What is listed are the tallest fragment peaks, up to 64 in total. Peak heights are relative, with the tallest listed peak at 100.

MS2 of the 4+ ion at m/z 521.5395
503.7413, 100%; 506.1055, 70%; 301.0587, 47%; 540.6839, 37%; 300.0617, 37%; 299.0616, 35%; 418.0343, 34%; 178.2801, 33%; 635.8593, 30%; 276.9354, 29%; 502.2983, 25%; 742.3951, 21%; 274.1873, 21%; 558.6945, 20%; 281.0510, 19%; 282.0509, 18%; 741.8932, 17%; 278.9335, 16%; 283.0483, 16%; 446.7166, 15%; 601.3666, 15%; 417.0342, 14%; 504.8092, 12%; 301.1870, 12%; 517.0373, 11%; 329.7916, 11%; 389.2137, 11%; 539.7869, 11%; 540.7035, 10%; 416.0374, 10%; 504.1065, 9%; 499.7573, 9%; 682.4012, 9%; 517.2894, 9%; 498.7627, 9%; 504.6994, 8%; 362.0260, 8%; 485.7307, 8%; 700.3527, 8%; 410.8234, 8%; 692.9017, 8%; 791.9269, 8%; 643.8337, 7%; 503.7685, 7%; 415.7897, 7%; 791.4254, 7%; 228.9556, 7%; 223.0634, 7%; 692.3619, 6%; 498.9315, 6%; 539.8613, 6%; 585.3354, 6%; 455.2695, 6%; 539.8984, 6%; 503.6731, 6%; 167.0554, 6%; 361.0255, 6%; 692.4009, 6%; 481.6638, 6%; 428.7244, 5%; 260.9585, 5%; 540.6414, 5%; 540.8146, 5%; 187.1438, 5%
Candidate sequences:
  EKLEEALTSREPVVIDVR | 0.99
PTMs: none | Calculated mass: 2082.1321 Da | Error: -1.5 ppm | Taxon: Bacillus subtilis | Precursor neutral mass: 2082.129 Da | Order not shown by the fragments: E1-A6, S9-E11, V17-R18
Ion assignments:
ion	m/z
y2	274.19
y5++	301.19
y3	389.21
y4	502.30
p-H2O++++	517.04
p-H2O++++ isotope	517.29
y10++	585.34
y5	601.37
y11++	635.86
b11++	643.83
b12++	692.36
y12++	692.40
y12++ isotope	692.90
b6	700.35
b13++	741.89
b13++ isotope	742.40
b14++	791.43
b14++ isotope	791.93

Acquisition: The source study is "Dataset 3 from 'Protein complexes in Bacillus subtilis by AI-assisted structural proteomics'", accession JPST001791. The sample originates from Bacillus subtilis subsp. subtilis str. 168. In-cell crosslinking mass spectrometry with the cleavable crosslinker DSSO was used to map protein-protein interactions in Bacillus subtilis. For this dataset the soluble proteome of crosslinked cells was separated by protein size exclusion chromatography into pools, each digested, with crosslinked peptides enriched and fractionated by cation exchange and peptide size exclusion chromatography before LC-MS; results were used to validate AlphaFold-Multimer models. Recorded for this sample: strain: 168; material: cells, soluble proteome; treatment: in-cell crosslinking with DSSO; extract: crosslinked peptides enriched by cation exchange and size exclusion chromatography. Digested with trypsin. Instrument | Orbitrap Fusion Lumos.